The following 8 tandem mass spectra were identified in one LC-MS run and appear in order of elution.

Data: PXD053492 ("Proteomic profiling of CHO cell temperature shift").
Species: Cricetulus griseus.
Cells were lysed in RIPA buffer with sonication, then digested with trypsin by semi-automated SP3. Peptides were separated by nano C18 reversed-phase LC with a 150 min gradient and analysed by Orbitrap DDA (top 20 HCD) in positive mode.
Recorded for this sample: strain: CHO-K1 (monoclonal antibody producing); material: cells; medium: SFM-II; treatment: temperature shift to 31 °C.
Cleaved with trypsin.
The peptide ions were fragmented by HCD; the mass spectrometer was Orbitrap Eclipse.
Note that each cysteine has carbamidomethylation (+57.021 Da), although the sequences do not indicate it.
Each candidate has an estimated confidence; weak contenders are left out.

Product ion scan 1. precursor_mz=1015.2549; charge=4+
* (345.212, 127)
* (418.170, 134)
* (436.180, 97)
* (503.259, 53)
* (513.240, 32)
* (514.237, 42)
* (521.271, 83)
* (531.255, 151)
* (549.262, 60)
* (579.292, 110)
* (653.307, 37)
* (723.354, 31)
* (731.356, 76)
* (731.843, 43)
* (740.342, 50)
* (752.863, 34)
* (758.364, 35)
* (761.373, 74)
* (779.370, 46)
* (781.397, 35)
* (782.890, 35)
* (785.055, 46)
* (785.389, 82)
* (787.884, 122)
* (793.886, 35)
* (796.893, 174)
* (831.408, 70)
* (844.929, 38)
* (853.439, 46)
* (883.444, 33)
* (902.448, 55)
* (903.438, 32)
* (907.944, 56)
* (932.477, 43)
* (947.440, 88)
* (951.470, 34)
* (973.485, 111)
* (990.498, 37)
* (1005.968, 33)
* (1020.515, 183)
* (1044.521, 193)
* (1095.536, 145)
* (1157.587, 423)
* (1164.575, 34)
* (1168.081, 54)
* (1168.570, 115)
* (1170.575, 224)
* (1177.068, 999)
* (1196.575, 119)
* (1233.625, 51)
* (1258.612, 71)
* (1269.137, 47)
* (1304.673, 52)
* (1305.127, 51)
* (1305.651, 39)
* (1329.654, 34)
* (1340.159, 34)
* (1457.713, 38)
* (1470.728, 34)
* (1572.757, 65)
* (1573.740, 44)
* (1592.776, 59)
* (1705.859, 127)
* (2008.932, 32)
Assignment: FSNSIPQPHTGNVAAAIPSEPELKDQATPLSENSGQPTK [90%]
Error: -3.0 ppm
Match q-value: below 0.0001
Protein match: Nucleolar protein 1 (Nop2, G3GUM9)
Position in protein: 569-607
Identified fragments:
* (345.212, 127) (y3+)
* (418.170, 134) (b4-H2O+)
* (436.180, 97) (b4+)
* (503.259, 53) (unassigned)
* (513.240, 32) (unassigned)
* (514.237, 42) (unassigned)
* (521.271, 83) (a5+)
* (531.255, 151) (b5-H2O+)
* (549.262, 60) (b5+)
* (579.292, 110) (y11++)
* (653.307, 37) (int(PSEPEL))
* (723.354, 31) (unassigned)
* (731.356, 76) (y7+)
* (731.843, 43) (unassigned)
* (740.342, 50) (unassigned)
* (752.863, 34) (b15-NH3++)
* (758.364, 35) (unassigned)
* (761.373, 74) (b15++)
* (779.370, 46) (unassigned)
* (781.397, 35) (unassigned)
* (782.890, 35) (unassigned)
* (785.055, 46) (y22+++)
* (785.389, 82) (y22+++ iso1)
* (787.884, 122) (b16-H2O++)
* (793.886, 35) (unassigned)
* (796.893, 174) (b16++)
* (831.408, 70) (unassigned)
* (844.929, 38) (b17-NH3++)
* (853.439, 46) (b17++)
* (883.444, 33) (unassigned)
* (902.448, 55) (unassigned)
* (903.438, 32) (unassigned)
* (907.944, 56) (unassigned)
* (932.477, 43) (unassigned)
* (947.440, 88) (y9+)
* (951.470, 34) (unassigned)
* (973.485, 111) (unassigned)
* (990.498, 37) (b9-H2O+)
* (1005.968, 33) (unassigned)
* (1020.515, 183) (y19++)
* (1044.521, 193) (unassigned)
* (1095.536, 145) (y32+++)
* (1157.587, 423) (y11+)
* (1164.575, 34) (unassigned)
* (1168.081, 54) (y22-H2O++)
* (1168.570, 115) (y22-NH3++)
* (1170.575, 224) (y34+++)
* (1177.068, 999) (y22++)
* (1196.575, 119) (unassigned)
* (1233.625, 51) (y23++)
* (1258.612, 71) (y12+)
* (1269.137, 47) (y24++)
* (1304.673, 52) (y25++)
* (1305.127, 51) (unassigned)
* (1305.651, 39) (unassigned)
* (1329.654, 34) (y13+)
* (1340.159, 34) (y26++)
* (1457.713, 38) (y14+)
* (1470.728, 34) (unassigned)
* (1572.757, 65) (y15+)
* (1573.740, 44) (unassigned)
* (1592.776, 59) (b16+)
* (1705.859, 127) (b17+)
* (2008.932, 32) (unassigned)

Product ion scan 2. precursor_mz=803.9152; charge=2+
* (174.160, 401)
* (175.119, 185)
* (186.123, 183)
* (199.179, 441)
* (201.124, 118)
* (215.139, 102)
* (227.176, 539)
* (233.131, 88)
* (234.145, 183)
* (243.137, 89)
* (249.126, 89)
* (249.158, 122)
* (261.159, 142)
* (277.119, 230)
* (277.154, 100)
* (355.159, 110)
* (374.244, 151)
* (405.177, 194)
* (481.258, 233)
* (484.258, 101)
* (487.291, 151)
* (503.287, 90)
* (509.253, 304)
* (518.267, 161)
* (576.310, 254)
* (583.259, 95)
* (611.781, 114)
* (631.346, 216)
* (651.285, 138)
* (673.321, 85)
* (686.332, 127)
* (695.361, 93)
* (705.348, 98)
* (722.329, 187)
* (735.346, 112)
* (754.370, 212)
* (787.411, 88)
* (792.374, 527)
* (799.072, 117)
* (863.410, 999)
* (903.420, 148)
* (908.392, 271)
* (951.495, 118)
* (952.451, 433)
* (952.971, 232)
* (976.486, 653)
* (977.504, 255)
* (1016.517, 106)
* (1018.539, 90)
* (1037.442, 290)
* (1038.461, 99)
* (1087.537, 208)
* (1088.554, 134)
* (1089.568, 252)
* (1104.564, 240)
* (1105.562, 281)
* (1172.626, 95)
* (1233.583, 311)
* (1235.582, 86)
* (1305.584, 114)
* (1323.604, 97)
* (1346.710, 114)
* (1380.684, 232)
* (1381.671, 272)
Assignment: LLFEQLASENEVSK [99%]
Error: -5.7 ppm
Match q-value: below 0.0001
Protein match: GC-rich sequence DNA-binding factor 2 isoform X1 (Gcfc2, A0A9J7GFZ5)
Position in protein: 583-596
Identified fragments:
* (174.160, 401) (unassigned)
* (175.119, 185) (unassigned)
* (186.123, 183) (unassigned)
* (199.179, 441) (a2+)
* (201.124, 118) (unassigned)
* (215.139, 102) (unassigned)
* (227.176, 539) (b2+)
* (233.131, 88) (unassigned)
* (234.145, 183) (y2+)
* (243.137, 89) (unassigned)
* (249.126, 89) (unassigned)
* (249.158, 122) (unassigned)
* (261.159, 142) (unassigned)
* (277.119, 230) (unassigned)
* (277.154, 100) (unassigned)
* (355.159, 110) (unassigned)
* (374.244, 151) (b3+)
* (405.177, 194) (int(FEQ))
* (481.258, 233) (unassigned)
* (484.258, 101) (unassigned)
* (487.291, 151) (unassigned)
* (503.287, 90) (b4+)
* (509.253, 304) (unassigned)
* (518.267, 161) (unassigned)
* (576.310, 254) (unassigned)
* (583.259, 95) (unassigned)
* (611.781, 114) (unassigned)
* (631.346, 216) (b5+)
* (651.285, 138) (unassigned)
* (673.321, 85) (unassigned)
* (686.332, 127) (unassigned)
* (695.361, 93) (unassigned)
* (705.348, 98) (y6+)
* (722.329, 187) (unassigned)
* (735.346, 112) (unassigned)
* (754.370, 212) (unassigned)
* (787.411, 88) (unassigned)
* (792.374, 527) (y7+)
* (799.072, 117) (unassigned)
* (863.410, 999) (y8+)
* (903.420, 148) (unassigned)
* (908.392, 271) (unassigned)
* (951.495, 118) (unassigned)
* (952.451, 433) (unassigned)
* (952.971, 232) (unassigned)
* (976.486, 653) (y9+)
* (977.504, 255) (unassigned)
* (1016.517, 106) (unassigned)
* (1018.539, 90) (unassigned)
* (1037.442, 290) (unassigned)
* (1038.461, 99) (unassigned)
* (1087.537, 208) (y10-NH3+)
* (1088.554, 134) (unassigned)
* (1089.568, 252) (unassigned)
* (1104.564, 240) (y10+)
* (1105.562, 281) (y10+ iso1)
* (1172.626, 95) (unassigned)
* (1233.583, 311) (y11+)
* (1235.582, 86) (unassigned)
* (1305.584, 114) (unassigned)
* (1323.604, 97) (unassigned)
* (1346.710, 114) (unassigned)
* (1380.684, 232) (unassigned)
* (1381.671, 272) (unassigned)

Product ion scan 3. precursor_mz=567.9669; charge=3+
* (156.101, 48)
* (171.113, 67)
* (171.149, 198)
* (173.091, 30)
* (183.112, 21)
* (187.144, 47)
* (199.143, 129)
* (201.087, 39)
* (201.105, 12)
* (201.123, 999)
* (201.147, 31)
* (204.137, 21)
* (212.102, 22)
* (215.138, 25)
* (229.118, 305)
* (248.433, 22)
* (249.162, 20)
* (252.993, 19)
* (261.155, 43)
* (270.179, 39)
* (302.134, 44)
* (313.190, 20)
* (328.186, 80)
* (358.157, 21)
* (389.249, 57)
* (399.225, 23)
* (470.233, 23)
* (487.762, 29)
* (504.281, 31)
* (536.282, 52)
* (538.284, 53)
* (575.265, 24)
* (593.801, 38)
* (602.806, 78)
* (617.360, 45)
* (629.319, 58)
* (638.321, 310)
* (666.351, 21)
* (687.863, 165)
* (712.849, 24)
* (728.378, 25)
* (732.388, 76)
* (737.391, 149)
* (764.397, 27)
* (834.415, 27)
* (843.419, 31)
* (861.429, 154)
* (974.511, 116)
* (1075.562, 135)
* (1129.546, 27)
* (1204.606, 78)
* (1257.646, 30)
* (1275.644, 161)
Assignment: DIVVAETLEDLDKNK [99%]
Error: -2.6 ppm
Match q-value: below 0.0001
Identified fragments:
* (156.101, 48) (unassigned)
* (171.113, 67) (int(VA))
* (171.149, 198) (int(VV-CO))
* (173.091, 30) (int(AE-CO))
* (183.112, 21) (unassigned)
* (187.144, 47) (int(TL-CO))
* (199.143, 129) (int(VV))
* (201.087, 39) (int(AE))
* (201.105, 12) (unassigned)
* (201.123, 999) (a2+)
* (201.147, 31) (unassigned)
* (204.137, 21) (unassigned)
* (212.102, 22) (unassigned)
* (215.138, 25) (int(TL))
* (229.118, 305) (b2+)
* (248.433, 22) (unassigned)
* (249.162, 20) (unassigned)
* (252.993, 19) (unassigned)
* (261.155, 43) (y2+)
* (270.179, 39) (int(VVA))
* (302.134, 44) (int(AET))
* (313.190, 20) (unassigned)
* (328.186, 80) (b3+)
* (358.157, 21) (unassigned)
* (389.249, 57) (y3+)
* (399.225, 23) (int(VVAE))
* (470.233, 23) (unassigned)
* (487.762, 29) (y8++)
* (504.281, 31) (y4+)
* (536.282, 52) (unassigned)
* (538.284, 53) (y9++)
* (575.265, 24) (unassigned)
* (593.801, 38) (y10-H2O++)
* (602.806, 78) (y10++)
* (617.360, 45) (y5+)
* (629.319, 58) (y11-H2O++)
* (638.321, 310) (y11++)
* (666.351, 21) (unassigned)
* (687.863, 165) (y12++)
* (712.849, 24) (unassigned)
* (728.378, 25) (b7+)
* (732.388, 76) (y6+)
* (737.391, 149) (y13++)
* (764.397, 27) (unassigned)
* (834.415, 27) (unassigned)
* (843.419, 31) (y7-H2O+)
* (861.429, 154) (y7+)
* (974.511, 116) (y8+)
* (1075.562, 135) (y9+)
* (1129.546, 27) (unassigned)
* (1204.606, 78) (y10+)
* (1257.646, 30) (unassigned)
* (1275.644, 161) (y11+)

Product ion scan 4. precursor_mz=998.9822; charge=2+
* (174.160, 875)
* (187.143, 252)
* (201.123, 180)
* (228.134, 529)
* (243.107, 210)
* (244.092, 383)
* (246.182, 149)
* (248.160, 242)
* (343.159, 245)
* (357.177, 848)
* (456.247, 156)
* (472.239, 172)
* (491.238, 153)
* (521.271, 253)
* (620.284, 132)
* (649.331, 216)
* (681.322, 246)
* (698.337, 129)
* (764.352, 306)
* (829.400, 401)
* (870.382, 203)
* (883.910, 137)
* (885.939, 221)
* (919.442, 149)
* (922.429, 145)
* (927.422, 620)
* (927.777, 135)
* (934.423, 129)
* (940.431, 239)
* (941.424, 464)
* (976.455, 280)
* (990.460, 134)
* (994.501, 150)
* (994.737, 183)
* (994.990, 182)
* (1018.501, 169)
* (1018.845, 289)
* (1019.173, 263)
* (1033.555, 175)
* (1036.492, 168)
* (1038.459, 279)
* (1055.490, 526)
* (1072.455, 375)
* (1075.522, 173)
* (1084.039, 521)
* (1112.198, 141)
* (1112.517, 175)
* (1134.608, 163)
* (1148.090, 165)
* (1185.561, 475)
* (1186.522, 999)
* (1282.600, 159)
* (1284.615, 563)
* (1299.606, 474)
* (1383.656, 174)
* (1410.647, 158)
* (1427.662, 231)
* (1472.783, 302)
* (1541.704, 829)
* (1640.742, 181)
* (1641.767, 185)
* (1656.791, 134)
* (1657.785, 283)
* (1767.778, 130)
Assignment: INEVNQLMQYDQCLTK [90%]
Error: +5.2 ppm
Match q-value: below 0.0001
Identified fragments:
* (174.160, 875) (unassigned)
* (187.143, 252) (unassigned)
* (201.123, 180) (unassigned)
* (228.134, 529) (b2+)
* (243.107, 210) (int(NQ))
* (244.092, 383) (int(NE))
* (246.182, 149) (unassigned)
* (248.160, 242) (y2+)
* (343.159, 245) (int(NEV))
* (357.177, 848) (b3+)
* (456.247, 156) (b4+)
* (472.239, 172) (unassigned)
* (491.238, 153) (unassigned)
* (521.271, 253) (y4+)
* (620.284, 132) (unassigned)
* (649.331, 216) (y5+)
* (681.322, 246) (b6-NH3+)
* (698.337, 129) (b6+)
* (764.352, 306) (y6+)
* (829.400, 401) (unassigned)
* (870.382, 203) (unassigned)
* (883.910, 137) (unassigned)
* (885.939, 221) (unassigned)
* (919.442, 149) (unassigned)
* (922.429, 145) (unassigned)
* (927.422, 620) (y7+)
* (927.777, 135) (unassigned)
* (934.423, 129) (unassigned)
* (940.431, 239) (unassigned)
* (941.424, 464) (unassigned)
* (976.455, 280) (unassigned)
* (990.460, 134) (precursor-NH3++)
* (994.501, 150) (unassigned)
* (994.737, 183) (unassigned)
* (994.990, 182) (unassigned)
* (1018.501, 169) (unassigned)
* (1018.845, 289) (unassigned)
* (1019.173, 263) (unassigned)
* (1033.555, 175) (unassigned)
* (1036.492, 168) (unassigned)
* (1038.459, 279) (y8-NH3+)
* (1055.490, 526) (y8+)
* (1072.455, 375) (unassigned)
* (1075.522, 173) (unassigned)
* (1084.039, 521) (unassigned)
* (1112.198, 141) (unassigned)
* (1112.517, 175) (unassigned)
* (1134.608, 163) (unassigned)
* (1148.090, 165) (unassigned)
* (1185.561, 475) (unassigned)
* (1186.522, 999) (y9+)
* (1282.600, 159) (unassigned)
* (1284.615, 563) (unassigned)
* (1299.606, 474) (y10+)
* (1383.656, 174) (unassigned)
* (1410.647, 158) (y11-NH3+)
* (1427.662, 231) (y11+)
* (1472.783, 302) (unassigned)
* (1541.704, 829) (y12+)
* (1640.742, 181) (unassigned)
* (1641.767, 185) (unassigned)
* (1656.791, 134) (unassigned)
* (1657.785, 283) (unassigned)
* (1767.778, 130) (unassigned)

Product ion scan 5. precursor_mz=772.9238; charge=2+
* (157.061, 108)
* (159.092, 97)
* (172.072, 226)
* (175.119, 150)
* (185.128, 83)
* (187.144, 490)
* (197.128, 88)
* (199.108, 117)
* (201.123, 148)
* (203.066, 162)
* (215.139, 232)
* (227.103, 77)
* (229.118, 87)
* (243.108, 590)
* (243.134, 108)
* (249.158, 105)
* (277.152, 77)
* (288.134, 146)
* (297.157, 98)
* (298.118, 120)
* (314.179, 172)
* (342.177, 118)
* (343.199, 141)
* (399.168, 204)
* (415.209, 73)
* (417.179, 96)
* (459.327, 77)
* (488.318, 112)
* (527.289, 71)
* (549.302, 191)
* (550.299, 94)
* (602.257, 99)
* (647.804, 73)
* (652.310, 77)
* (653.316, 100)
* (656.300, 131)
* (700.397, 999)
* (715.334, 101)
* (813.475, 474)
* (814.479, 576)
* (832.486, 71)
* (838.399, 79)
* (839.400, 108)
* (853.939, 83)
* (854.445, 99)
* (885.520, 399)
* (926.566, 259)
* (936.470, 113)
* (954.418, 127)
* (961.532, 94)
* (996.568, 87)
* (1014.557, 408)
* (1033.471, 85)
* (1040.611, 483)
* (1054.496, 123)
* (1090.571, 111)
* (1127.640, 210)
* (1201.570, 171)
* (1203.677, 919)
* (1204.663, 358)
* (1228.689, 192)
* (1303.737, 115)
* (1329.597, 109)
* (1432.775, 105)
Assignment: GNAVYNLLPDIISR [99%]
Error: -1.8 ppm
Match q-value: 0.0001
Protein match: Condensin complex subunit 1 (Ncapd2, A0A9J7GFE8)
Position in protein: 1150-1163
Identified fragments:
* (157.061, 108) (unassigned)
* (159.092, 97) (unassigned)
* (172.072, 226) (b2+)
* (175.119, 150) (y1+)
* (185.128, 83) (unassigned)
* (187.144, 490) (unassigned)
* (197.128, 88) (unassigned)
* (199.108, 117) (unassigned)
* (201.123, 148) (unassigned)
* (203.066, 162) (unassigned)
* (215.139, 232) (unassigned)
* (227.103, 77) (unassigned)
* (229.118, 87) (unassigned)
* (243.108, 590) (b3+)
* (243.134, 108) (unassigned)
* (249.158, 105) (unassigned)
* (277.152, 77) (unassigned)
* (288.134, 146) (unassigned)
* (297.157, 98) (unassigned)
* (298.118, 120) (unassigned)
* (314.179, 172) (unassigned)
* (342.177, 118) (b4+)
* (343.199, 141) (unassigned)
* (399.168, 204) (unassigned)
* (415.209, 73) (unassigned)
* (417.179, 96) (unassigned)
* (459.327, 77) (unassigned)
* (488.318, 112) (y4+)
* (527.289, 71) (unassigned)
* (549.302, 191) (unassigned)
* (550.299, 94) (unassigned)
* (602.257, 99) (b6-NH3+)
* (647.804, 73) (unassigned)
* (652.310, 77) (unassigned)
* (653.316, 100) (unassigned)
* (656.300, 131) (unassigned)
* (700.397, 999) (y6+)
* (715.334, 101) (b7-NH3+)
* (813.475, 474) (y7+)
* (814.479, 576) (unassigned)
* (832.486, 71) (unassigned)
* (838.399, 79) (unassigned)
* (839.400, 108) (unassigned)
* (853.939, 83) (unassigned)
* (854.445, 99) (unassigned)
* (885.520, 399) (unassigned)
* (926.566, 259) (y8+)
* (936.470, 113) (unassigned)
* (954.418, 127) (unassigned)
* (961.532, 94) (unassigned)
* (996.568, 87) (unassigned)
* (1014.557, 408) (unassigned)
* (1033.471, 85) (unassigned)
* (1040.611, 483) (y9+)
* (1054.496, 123) (unassigned)
* (1090.571, 111) (unassigned)
* (1127.640, 210) (unassigned)
* (1201.570, 171) (unassigned)
* (1203.677, 919) (y10+)
* (1204.663, 358) (unassigned)
* (1228.689, 192) (unassigned)
* (1303.737, 115) (unassigned)
* (1329.597, 109) (unassigned)
* (1432.775, 105) (unassigned)
Further peaks fit a co-eluting peptide: EWTLEAGALVLADR (2+), giving b3+ 417.18, y8+ 814.48, y10+ 1014.56, y11+ 1127.64, y12+ 1228.69

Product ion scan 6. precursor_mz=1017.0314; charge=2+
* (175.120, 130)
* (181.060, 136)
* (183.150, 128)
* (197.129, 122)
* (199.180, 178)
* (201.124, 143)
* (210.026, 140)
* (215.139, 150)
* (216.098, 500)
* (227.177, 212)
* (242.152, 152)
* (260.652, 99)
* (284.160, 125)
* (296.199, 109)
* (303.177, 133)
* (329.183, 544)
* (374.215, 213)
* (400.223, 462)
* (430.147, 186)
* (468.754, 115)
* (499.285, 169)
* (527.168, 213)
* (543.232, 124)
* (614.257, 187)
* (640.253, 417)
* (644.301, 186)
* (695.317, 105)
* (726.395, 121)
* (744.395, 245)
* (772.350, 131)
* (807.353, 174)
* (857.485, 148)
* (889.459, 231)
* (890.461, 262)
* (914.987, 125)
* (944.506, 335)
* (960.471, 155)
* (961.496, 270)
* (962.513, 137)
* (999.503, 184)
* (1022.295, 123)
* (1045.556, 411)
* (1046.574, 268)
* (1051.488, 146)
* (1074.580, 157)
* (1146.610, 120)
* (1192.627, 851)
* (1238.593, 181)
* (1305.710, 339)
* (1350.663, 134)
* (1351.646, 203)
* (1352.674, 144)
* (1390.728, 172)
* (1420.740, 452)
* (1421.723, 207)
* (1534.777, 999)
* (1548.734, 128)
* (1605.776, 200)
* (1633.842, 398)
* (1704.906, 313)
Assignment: SQLAVNDIFTSLQEIAGAR [99%]
Error: -5.2 ppm
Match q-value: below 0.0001
Identified fragments:
* (175.120, 130) (y1+)
* (181.060, 136) (unassigned)
* (183.150, 128) (unassigned)
* (197.129, 122) (unassigned)
* (199.180, 178) (unassigned)
* (201.124, 143) (int(SL))
* (210.026, 140) (unassigned)
* (215.139, 150) (unassigned)
* (216.098, 500) (b2+)
* (227.177, 212) (unassigned)
* (242.152, 152) (int(QL))
* (260.652, 99) (unassigned)
* (284.160, 125) (unassigned)
* (296.199, 109) (unassigned)
* (303.177, 133) (y3+)
* (329.183, 544) (b3+)
* (374.215, 213) (y4+)
* (400.223, 462) (b4+)
* (430.147, 186) (unassigned)
* (468.754, 115) (unassigned)
* (499.285, 169) (b5+)
* (527.168, 213) (unassigned)
* (543.232, 124) (unassigned)
* (614.257, 187) (unassigned)
* (640.253, 417) (unassigned)
* (644.301, 186) (unassigned)
* (695.317, 105) (unassigned)
* (726.395, 121) (y7-H2O+)
* (744.395, 245) (y7+)
* (772.350, 131) (unassigned)
* (807.353, 174) (unassigned)
* (857.485, 148) (y8+)
* (889.459, 231) (unassigned)
* (890.461, 262) (unassigned)
* (914.987, 125) (unassigned)
* (944.506, 335) (y9+)
* (960.471, 155) (unassigned)
* (961.496, 270) (unassigned)
* (962.513, 137) (unassigned)
* (999.503, 184) (unassigned)
* (1022.295, 123) (unassigned)
* (1045.556, 411) (y10+)
* (1046.574, 268) (unassigned)
* (1051.488, 146) (unassigned)
* (1074.580, 157) (unassigned)
* (1146.610, 120) (unassigned)
* (1192.627, 851) (y11+)
* (1238.593, 181) (unassigned)
* (1305.710, 339) (y12+)
* (1350.663, 134) (unassigned)
* (1351.646, 203) (unassigned)
* (1352.674, 144) (unassigned)
* (1390.728, 172) (unassigned)
* (1420.740, 452) (y13+)
* (1421.723, 207) (unassigned)
* (1534.777, 999) (y14+)
* (1548.734, 128) (unassigned)
* (1605.776, 200) (unassigned)
* (1633.842, 398) (y15+)
* (1704.906, 313) (y16+)

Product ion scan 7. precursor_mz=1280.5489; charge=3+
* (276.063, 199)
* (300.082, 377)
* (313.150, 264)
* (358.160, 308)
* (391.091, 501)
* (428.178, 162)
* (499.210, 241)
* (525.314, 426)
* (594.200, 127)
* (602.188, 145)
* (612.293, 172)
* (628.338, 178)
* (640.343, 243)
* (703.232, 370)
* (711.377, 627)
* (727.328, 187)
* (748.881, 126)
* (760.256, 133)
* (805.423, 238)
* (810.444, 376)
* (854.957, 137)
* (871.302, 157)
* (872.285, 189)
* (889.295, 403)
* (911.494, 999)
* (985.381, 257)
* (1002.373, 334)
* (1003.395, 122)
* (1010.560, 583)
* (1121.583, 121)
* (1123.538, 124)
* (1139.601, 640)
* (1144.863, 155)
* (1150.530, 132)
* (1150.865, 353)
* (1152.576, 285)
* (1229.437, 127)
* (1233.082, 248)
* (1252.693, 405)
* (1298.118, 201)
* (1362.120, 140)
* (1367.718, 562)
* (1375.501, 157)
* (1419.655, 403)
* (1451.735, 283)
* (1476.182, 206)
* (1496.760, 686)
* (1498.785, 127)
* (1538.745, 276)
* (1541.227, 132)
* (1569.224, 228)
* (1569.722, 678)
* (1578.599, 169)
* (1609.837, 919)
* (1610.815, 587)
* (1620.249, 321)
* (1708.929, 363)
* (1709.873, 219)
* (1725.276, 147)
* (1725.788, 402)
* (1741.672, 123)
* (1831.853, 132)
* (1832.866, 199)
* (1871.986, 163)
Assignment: DCDPNTGEIDEEGYEDEYVLEDLEVTVADHIQK [99%]
Error: -7.2 ppm
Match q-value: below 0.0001
Protein match: Coatomer subunit gamma (Copg1, G3HID3)
Position in protein: 734-766
Identified fragments:
* (276.063, 199) (b2+)
* (300.082, 377) (unassigned)
* (313.150, 264) (int(PNT))
* (358.160, 308) (int(EID))
* (391.091, 501) (b3+)
* (428.178, 162) (int(DPNT))
* (499.210, 241) (int(PNTGE))
* (525.314, 426) (y4+)
* (594.200, 127) (unassigned)
* (602.188, 145) (b5+)
* (612.293, 172) (int(PNTGEI))
* (628.338, 178) (unassigned)
* (640.343, 243) (y5+)
* (703.232, 370) (b6+)
* (711.377, 627) (y6+)
* (727.328, 187) (unassigned)
* (748.881, 126) (y13++)
* (760.256, 133) (b7+)
* (805.423, 238) (y14++)
* (810.444, 376) (y7+)
* (854.957, 137) (y15++)
* (871.302, 157) (b8-H2O+)
* (872.285, 189) (b8-NH3+)
* (889.295, 403) (b8+)
* (911.494, 999) (y8+)
* (985.381, 257) (unassigned)
* (1002.373, 334) (b9+)
* (1003.395, 122) (unassigned)
* (1010.560, 583) (y9+)
* (1121.583, 121) (y10-H2O+)
* (1123.538, 124) (unassigned)
* (1139.601, 640) (y10+)
* (1144.863, 155) (unassigned)
* (1150.530, 132) (y30+++)
* (1150.865, 353) (y30+++ iso1)
* (1152.576, 285) (unassigned)
* (1229.437, 127) (b11-NH3+)
* (1233.082, 248) (y21++)
* (1252.693, 405) (y11+)
* (1298.118, 201) (unassigned)
* (1362.120, 140) (y23++)
* (1367.718, 562) (y12+)
* (1375.501, 157) (b12+)
* (1419.655, 403) (y24++)
* (1451.735, 283) (unassigned)
* (1476.182, 206) (y25++)
* (1496.760, 686) (y13+)
* (1498.785, 127) (unassigned)
* (1538.745, 276) (unassigned)
* (1541.227, 132) (unassigned)
* (1569.224, 228) (y27++)
* (1569.722, 678) (y27++ iso1)
* (1578.599, 169) (unassigned)
* (1609.837, 919) (y14+)
* (1610.815, 587) (unassigned)
* (1620.249, 321) (unassigned)
* (1708.929, 363) (y15+)
* (1709.873, 219) (unassigned)
* (1725.276, 147) (y30++)
* (1725.788, 402) (y30++ iso1)
* (1741.672, 123) (unassigned)
* (1831.853, 132) (unassigned)
* (1832.866, 199) (unassigned)
* (1871.986, 163) (y16+)

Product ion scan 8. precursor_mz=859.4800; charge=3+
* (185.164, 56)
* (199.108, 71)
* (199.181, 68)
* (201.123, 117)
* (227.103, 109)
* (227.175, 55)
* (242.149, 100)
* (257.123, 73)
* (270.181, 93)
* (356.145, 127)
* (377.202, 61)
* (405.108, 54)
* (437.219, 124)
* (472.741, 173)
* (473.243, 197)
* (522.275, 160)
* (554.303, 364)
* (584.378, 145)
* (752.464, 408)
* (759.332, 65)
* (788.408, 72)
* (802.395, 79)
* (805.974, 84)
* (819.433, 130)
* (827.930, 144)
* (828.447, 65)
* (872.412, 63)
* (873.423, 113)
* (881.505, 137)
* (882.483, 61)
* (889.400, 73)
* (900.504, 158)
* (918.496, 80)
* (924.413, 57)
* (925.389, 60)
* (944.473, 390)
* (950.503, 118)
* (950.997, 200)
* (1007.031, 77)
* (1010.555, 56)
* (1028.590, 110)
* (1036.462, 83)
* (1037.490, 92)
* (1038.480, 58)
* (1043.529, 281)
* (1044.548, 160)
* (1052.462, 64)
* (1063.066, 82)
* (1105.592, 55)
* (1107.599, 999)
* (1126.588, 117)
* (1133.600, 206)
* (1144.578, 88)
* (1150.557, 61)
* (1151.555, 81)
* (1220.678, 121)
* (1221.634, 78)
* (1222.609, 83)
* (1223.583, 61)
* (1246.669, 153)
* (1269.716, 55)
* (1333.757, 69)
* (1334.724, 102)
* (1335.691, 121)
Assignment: TVPVFESIEAAVLLPEEPAPALGVK [90%]
Error: +1.3 ppm
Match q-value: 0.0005
Identified fragments:
* (185.164, 56) (unassigned)
* (199.108, 71) (unassigned)
* (199.181, 68) (unassigned)
* (201.123, 117) (b2+)
* (227.103, 109) (unassigned)
* (227.175, 55) (unassigned)
* (242.149, 100) (int(AAV))
* (257.123, 73) (unassigned)
* (270.181, 93) (a3+)
* (356.145, 127) (int(PEE))
* (377.202, 61) (unassigned)
* (405.108, 54) (unassigned)
* (437.219, 124) (unassigned)
* (472.741, 173) (unassigned)
* (473.243, 197) (unassigned)
* (522.275, 160) (unassigned)
* (554.303, 364) (y11++)
* (584.378, 145) (y6+)
* (752.464, 408) (y8+)
* (759.332, 65) (unassigned)
* (788.408, 72) (unassigned)
* (802.395, 79) (unassigned)
* (805.974, 84) (unassigned)
* (819.433, 130) (unassigned)
* (827.930, 144) (unassigned)
* (828.447, 65) (unassigned)
* (872.412, 63) (unassigned)
* (873.423, 113) (unassigned)
* (881.505, 137) (y9+)
* (882.483, 61) (unassigned)
* (889.400, 73) (unassigned)
* (900.504, 158) (y18-NH3++)
* (918.496, 80) (unassigned)
* (924.413, 57) (unassigned)
* (925.389, 60) (unassigned)
* (944.473, 390) (unassigned)
* (950.503, 118) (unassigned)
* (950.997, 200) (unassigned)
* (1007.031, 77) (unassigned)
* (1010.555, 56) (y10+)
* (1028.590, 110) (unassigned)
* (1036.462, 83) (unassigned)
* (1037.490, 92) (unassigned)
* (1038.480, 58) (unassigned)
* (1043.529, 281) (unassigned)
* (1044.548, 160) (unassigned)
* (1052.462, 64) (unassigned)
* (1063.066, 82) (unassigned)
* (1105.592, 55) (unassigned)
* (1107.599, 999) (y11+)
* (1126.588, 117) (b11-H2O+)
* (1133.600, 206) (unassigned)
* (1144.578, 88) (b11+)
* (1150.557, 61) (unassigned)
* (1151.555, 81) (unassigned)
* (1220.678, 121) (y12+)
* (1221.634, 78) (unassigned)
* (1222.609, 83) (unassigned)
* (1223.583, 61) (unassigned)
* (1246.669, 153) (unassigned)
* (1269.716, 55) (unassigned)
* (1333.757, 69) (y13+)
* (1334.724, 102) (unassigned)
* (1335.691, 121) (unassigned)